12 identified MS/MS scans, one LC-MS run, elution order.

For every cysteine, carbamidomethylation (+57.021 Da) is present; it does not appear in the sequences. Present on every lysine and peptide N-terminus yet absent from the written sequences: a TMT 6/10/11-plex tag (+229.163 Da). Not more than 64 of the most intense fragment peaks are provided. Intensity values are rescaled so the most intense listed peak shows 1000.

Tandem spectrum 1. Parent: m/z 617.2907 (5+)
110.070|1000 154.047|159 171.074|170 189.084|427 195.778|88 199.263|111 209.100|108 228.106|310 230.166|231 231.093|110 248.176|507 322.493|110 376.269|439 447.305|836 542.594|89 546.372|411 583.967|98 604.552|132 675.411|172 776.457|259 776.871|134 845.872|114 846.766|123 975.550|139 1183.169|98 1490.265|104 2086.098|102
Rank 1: SEM[Oxidation]EM[Oxidation]AHLYSLCDAAHAQTEVAK
Certainty: good
Fragment ions: imm. H (110.070); y2 (447.305); y1 (376.269); y3 (546.372); y5 (776.457); whole tag (230.166); y4 (675.411); y7 (975.550); internal TE (231.093); internal AH (209.100)

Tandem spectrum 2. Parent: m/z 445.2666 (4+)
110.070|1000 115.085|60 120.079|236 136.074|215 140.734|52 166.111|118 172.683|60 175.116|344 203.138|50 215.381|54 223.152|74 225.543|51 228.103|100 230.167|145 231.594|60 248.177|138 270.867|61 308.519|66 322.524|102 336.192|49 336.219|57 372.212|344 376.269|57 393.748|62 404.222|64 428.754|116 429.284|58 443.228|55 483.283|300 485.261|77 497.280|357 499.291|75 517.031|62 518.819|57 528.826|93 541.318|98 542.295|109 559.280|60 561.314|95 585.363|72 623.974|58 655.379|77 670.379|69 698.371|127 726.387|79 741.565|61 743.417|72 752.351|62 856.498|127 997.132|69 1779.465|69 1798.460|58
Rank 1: RIEDLHLLVERR
Certainty: good
Fragment ions: imm. H (110.070); b6^2 (497.280); b4^2 (372.212); y1 (175.116); b10^3 (483.283); whole tag (230.167); b5 (856.498); y2^2 (166.111); b5^2 (428.754); y4-NH3 (542.295); y4-H2O (541.318); b4-NH3 (726.387); y5-NH3 (655.379); b4 (743.417); y3-NH3 (443.228)

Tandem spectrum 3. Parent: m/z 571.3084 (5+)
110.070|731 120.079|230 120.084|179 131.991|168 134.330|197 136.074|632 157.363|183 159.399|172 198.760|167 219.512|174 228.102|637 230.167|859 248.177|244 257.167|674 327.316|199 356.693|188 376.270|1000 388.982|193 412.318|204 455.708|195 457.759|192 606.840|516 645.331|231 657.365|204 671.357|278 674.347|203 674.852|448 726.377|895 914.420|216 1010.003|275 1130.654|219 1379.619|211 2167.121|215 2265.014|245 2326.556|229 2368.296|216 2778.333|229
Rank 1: TNAEIRAINEAYKEDYHK
Certainty: good
Fragment ions: y1 (376.270); b15^3 (726.377); whole tag (230.167); imm. H (110.070); y2^2 (257.167); imm. Y (136.074); b9^2 (606.840); b10^2 (671.357); b4 (645.331); b6^2 (457.759)

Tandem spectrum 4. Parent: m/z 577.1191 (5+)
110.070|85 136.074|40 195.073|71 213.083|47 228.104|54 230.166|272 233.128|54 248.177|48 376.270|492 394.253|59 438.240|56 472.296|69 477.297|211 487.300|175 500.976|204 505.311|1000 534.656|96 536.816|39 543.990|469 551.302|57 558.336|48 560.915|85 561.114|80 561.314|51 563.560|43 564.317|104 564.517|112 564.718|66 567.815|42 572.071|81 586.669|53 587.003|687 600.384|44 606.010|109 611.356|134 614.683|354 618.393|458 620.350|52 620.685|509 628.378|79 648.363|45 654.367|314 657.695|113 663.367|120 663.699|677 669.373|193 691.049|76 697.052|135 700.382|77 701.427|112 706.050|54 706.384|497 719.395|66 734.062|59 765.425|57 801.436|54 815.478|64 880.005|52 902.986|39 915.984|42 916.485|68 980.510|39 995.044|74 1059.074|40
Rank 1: AKEGVEKAEETEQM[Oxidation]IEK
Certainty: firm
Fragment ions: y2 (505.311); b10^3 (587.003); b12^3 (663.699); b11^3 (620.685); b13^3 (706.384); y1 (376.270); b9^3 (543.990); y3 (618.393); whole tag (230.166); b7^3 (477.297); b8^3 (500.976); y2-H2O (487.300); y4-CH4SO (701.427); parent-CH4SO^5 iso1 (564.517); parent-CH4SO^5 (564.317); b12^2 (995.044); b5^2 (472.296); parent-CH4SO^5 iso2 (564.718); b9^2 (815.478); b3^2 (394.253); y4 (765.425); y5-H2O^2 (438.240); b10^2 (880.005); internal EKA (558.336); y3-H2O (600.384); b13^2 (1059.074); b6^2 (536.816)

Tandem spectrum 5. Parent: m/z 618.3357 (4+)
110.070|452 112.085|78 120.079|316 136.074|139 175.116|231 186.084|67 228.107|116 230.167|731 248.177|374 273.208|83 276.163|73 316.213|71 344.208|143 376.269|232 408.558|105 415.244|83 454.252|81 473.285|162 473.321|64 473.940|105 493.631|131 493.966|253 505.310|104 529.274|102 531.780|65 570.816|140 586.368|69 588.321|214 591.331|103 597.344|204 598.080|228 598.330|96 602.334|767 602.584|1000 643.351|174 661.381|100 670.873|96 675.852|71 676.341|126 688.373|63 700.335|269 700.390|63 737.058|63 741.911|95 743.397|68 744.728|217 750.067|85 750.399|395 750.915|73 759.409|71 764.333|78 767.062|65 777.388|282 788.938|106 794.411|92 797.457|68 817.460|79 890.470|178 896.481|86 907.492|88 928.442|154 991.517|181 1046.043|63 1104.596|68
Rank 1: NASDM[Oxidation]IDKLTLTFNRTR
Certainty: firm
Fragment ions: parent-CH4SO^4 iso1 (602.584); parent-CH4SO^4 (602.334); whole tag (230.167); imm. F (120.079); y6-NH3 (777.388); b5-CH4SO (700.335); y1 (175.116); y8-NH3 (991.517); y7-NH3 (890.470); b7-CH4SO (928.442); b1 (344.208); y10^3 (493.631); y5-NH3 (676.341); y11-NH3^2 (788.938); y4-NH3 (529.274); y6 (794.411); y7 (907.492); b2 (415.244); y7^2 (454.252); b5 (764.333); imm. R-NH3 (112.085); y2 (276.163); a1 (316.213); internal IDK (586.368); y9-NH3 (1104.596); y11^2 (797.457)

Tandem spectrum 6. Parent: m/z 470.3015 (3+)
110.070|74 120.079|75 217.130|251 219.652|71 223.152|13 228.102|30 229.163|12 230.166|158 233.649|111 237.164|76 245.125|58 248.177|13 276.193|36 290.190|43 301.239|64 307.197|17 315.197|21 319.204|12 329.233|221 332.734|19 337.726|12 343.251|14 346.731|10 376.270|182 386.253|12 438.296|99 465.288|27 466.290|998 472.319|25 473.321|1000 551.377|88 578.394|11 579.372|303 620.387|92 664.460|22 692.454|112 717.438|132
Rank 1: VHILPFPK
Certainty: firm
Fragment ions: y2 (473.321); b2 (466.290); b3 (579.372); internal PF-CO (217.130); b1 (329.233); y1 (376.270); whole tag (230.166); y4 (717.438); b4 (692.454); b2^2 (233.649); a2 (438.296); y3 (620.387); a3 (551.377); y2^2 (237.164); imm. F (120.079); imm. H (110.070); a1 (301.239); internal PF (245.125); b3^2 (290.190); a4 (664.460); b5-H2O^2 (386.253); b4-H2O^2 (337.726); b4^2 (346.731)

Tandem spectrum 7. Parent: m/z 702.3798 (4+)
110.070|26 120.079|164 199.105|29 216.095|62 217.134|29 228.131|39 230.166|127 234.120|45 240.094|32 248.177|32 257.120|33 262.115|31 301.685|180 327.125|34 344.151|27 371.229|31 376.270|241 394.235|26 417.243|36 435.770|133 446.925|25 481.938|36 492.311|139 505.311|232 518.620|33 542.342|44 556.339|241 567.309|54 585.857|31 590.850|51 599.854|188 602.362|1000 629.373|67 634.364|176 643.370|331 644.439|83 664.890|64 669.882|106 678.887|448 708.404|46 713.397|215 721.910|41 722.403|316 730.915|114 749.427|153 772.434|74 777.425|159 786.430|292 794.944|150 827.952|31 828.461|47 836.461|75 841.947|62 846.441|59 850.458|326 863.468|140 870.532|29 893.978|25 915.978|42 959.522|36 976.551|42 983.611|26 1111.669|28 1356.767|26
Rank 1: GKPELQSSASQQMLNFPEK
Certainty: firm
Fragment ions: y3 (602.362); b9^2 (678.887); b8^2 (643.370); b12^2 (850.458); b10^2 (722.403); b11^2 (786.430); y1 (376.270); b6^2 (556.339); y2 (505.311); b10-H2O^2 (713.397); b7^2 (599.854); y3^2 (301.685); b8-H2O^2 (634.364); imm. F (120.079); b11-H2O^2 (777.425); y4 (749.427); y5 (863.468); b5^2 (492.311); b4^2 (435.770); whole tag (230.166); b9-H2O^2 (669.882); b2 (644.439); internal QS (216.095); b12-NH3^2 (841.947); y5-NH3 (846.441); b7-H2O^2 (590.850); internal NF-CO (234.120); y6 (976.551); b13^2 (915.978); internal LN (228.131); y6-NH3 (959.522); internal QQ (257.120); internal NF (262.115); b4 (870.532); b6 (1111.669); internal SQQ (344.151); b9 (1356.767); b5 (983.611)

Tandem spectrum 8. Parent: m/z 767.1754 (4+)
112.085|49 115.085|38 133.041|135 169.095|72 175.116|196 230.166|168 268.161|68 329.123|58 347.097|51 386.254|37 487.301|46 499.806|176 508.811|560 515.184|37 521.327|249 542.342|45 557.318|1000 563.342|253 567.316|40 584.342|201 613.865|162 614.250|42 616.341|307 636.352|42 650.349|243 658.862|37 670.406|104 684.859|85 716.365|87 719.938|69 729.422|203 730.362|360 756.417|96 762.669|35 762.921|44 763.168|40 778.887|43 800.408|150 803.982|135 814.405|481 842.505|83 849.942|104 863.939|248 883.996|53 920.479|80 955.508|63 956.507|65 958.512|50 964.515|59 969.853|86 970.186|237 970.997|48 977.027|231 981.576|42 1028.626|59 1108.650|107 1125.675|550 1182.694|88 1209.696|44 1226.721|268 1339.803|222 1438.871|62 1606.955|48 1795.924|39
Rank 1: GVTEILRDGECPAVITPSKPLAQR
Certainty: firm
Fragment ions: b8^2 (557.318); y8 (1125.675); b13^2 (814.405); b11^2 (730.362); b4 (616.341); y9 (1226.721); y8^2 (563.342); b14^2 (863.939); b10^2 (650.349); y16^2 (977.027); y10 (1339.803); b5 (729.422); y5 (584.342); y1 (175.116); b7^2 (499.806); whole tag (230.166); y9^2 (613.865); imm. C(cam) (133.041); y13^2 (803.982); y8-NH3 (1108.650); y10^2 (670.406); b6 (842.505); b15^2 (920.479); internal PA (169.095); y11^2 (719.938); internal PAV (268.161); y11 (1438.871); y7 (1028.626); internal CPA (329.123); y14^2 (883.996); internal GEC (347.097); imm. R-NH3 (112.085); b16^2 (970.997); y13 (1606.955); b3 (487.301); internal PSK (542.342); y9-NH3 (1209.696); parent-NH3^4 (762.921); b12^2 (778.887); b7-NH3 (981.576); y5-NH3 (567.316); parent-NH3^4 iso1 (763.168); b2 (386.254); parent-H2O^4 (762.669)

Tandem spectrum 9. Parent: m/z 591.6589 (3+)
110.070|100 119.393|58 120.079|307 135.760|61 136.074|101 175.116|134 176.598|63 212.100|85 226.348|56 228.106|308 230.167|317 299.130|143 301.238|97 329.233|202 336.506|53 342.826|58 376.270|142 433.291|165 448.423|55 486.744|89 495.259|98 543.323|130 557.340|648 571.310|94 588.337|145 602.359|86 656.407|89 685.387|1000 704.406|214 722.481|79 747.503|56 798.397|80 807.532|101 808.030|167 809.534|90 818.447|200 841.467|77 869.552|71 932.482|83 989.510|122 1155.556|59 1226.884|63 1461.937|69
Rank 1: VLDFNNGVPNSVLR
Certainty: firm
Fragment ions: y6 (685.387); b3 (557.340); whole tag (230.167); imm. F (120.079); b4 (704.406); b1 (329.233); b5 (818.447); y5 (588.337); internal PNS (299.130); y1 (175.116); b7 (989.510); a1 (301.238); y5-NH3 (571.310); internal PN (212.100); b6 (932.482)

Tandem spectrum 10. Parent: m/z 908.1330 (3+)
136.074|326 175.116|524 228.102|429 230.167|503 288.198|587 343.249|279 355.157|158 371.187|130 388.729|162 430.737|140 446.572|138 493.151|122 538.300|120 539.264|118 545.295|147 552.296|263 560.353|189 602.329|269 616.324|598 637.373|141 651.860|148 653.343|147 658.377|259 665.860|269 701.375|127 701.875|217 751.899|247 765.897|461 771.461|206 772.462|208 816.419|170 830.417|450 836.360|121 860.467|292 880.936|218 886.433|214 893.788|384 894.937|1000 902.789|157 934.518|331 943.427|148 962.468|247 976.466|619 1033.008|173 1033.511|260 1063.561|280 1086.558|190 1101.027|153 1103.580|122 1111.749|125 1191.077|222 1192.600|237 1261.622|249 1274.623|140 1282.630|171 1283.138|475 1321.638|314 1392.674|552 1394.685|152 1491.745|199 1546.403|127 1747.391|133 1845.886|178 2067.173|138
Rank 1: LYNRTPEQVAEEEYLLQELR
Certainty: firm
Fragment ions: b13^2 (894.937); b14^2 (976.466); b8^2 (616.324); y2 (288.198); y11 (1392.674); y1 (175.116); whole tag (230.167); b11^2 (765.897); b12^2 (830.417); y7 (934.518); imm. Y (136.074); y10 (1321.638); b5-NH3 (860.467); y8 (1063.561); b1 (343.249); b9^2 (665.860); b7^2 (552.296); b15^2 iso1 (1033.511); y5 (658.377); y9 (1192.600); y6 (771.461); y12 (1491.745); b7-NH3 (1086.558); y15 (1845.886); b15^2 (1033.008); b4^2 (388.729); internal PEQ (355.157); y4 (545.295); b5-NH3^2 (430.737); internal LQE (371.187); b10^2 (701.375); b7 (1103.580)

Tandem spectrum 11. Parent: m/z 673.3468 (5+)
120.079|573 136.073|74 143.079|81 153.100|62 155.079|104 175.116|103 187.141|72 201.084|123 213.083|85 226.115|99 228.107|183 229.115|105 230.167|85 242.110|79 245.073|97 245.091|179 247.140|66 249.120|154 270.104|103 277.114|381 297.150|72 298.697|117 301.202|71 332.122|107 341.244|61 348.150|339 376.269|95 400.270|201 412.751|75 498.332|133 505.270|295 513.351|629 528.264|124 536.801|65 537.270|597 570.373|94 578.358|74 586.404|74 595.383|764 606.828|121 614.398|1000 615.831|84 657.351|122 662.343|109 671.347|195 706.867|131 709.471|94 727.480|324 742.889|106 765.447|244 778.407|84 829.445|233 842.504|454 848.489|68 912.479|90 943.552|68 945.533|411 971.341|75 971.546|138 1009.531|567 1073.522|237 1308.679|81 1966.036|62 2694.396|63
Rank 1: AVLTIDETGTEAAAATVFEAVPM[Oxidation]SM[Oxidation]PPILR
Certainty: good
Fragment ions: b4 (614.398); y5 (595.383); b3 (513.351); y9^2 (537.270); imm. F (120.079); y9-CH4SO (1009.531); b6 (842.504); internal FE (277.114); internal FEA (348.150); b5 (727.480); y9-CH4SO^2 (505.270); y7-CH4SO (765.447); y9 (1073.522); y7 (829.445); b2 (400.270); internal PM[Oxidation] (245.091); internal FE-CO (249.120); b7 (971.546); y4 (498.332); y9-H2O^2 (528.264); internal EA (201.084); internal PM[Oxidation]S (332.122); internal ID (229.115); y1 (175.116); internal DE (245.073); b5-H2O (709.471); y8-CH4SO (912.479); whole tag (230.167); internal AA (143.079); y12-CH4SO (1308.679); y5-NH3 (578.358); a4 (586.404); b1 (301.202); a7 (943.552); internal VF (247.140)

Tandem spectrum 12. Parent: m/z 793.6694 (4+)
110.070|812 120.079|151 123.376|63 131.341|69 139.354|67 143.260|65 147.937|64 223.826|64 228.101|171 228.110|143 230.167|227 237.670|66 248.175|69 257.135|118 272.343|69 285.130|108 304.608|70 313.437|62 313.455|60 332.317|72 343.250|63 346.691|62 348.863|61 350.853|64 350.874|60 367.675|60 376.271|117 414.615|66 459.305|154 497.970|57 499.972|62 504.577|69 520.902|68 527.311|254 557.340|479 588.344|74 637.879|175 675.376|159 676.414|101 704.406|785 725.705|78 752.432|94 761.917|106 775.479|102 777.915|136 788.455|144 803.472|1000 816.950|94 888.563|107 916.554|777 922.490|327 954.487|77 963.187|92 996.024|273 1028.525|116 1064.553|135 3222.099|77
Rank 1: LVDFVIHFM[Oxidation]EEIDKEISEM[Oxidation]K
Certainty: good
Fragment ions: b5 (803.472); imm. H (110.070); b4 (704.406); b6 (916.554); b3 (557.340); b7^2 (527.311); whole tag (230.167); y4-CH4SO (675.376); y2-CH4SO (459.305); imm. F (120.079); y5-CH4SO (788.455); internal HF-CO (257.135); y1 (376.271); internal HF (285.130); a6 (888.563); a5 (775.479); a4 (676.414); y3-CH4SO (588.344); b1 (343.250)

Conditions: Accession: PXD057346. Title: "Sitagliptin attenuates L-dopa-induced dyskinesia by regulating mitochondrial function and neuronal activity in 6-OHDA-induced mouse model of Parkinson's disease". Organism of origin: Mus musculus. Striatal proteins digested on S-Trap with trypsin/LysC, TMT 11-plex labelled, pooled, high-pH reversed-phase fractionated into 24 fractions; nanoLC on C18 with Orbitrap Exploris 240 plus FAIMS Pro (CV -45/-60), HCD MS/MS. Conditions of this sample: run type: fraction series; material: striatum; mixed conditions: vehicle + L-dopa and sitagliptin + L-dopa; fraction: fraction 11. Cleaved with trypsin. Instrument: Orbitrap Exploris 240 (fragmentation by HCD).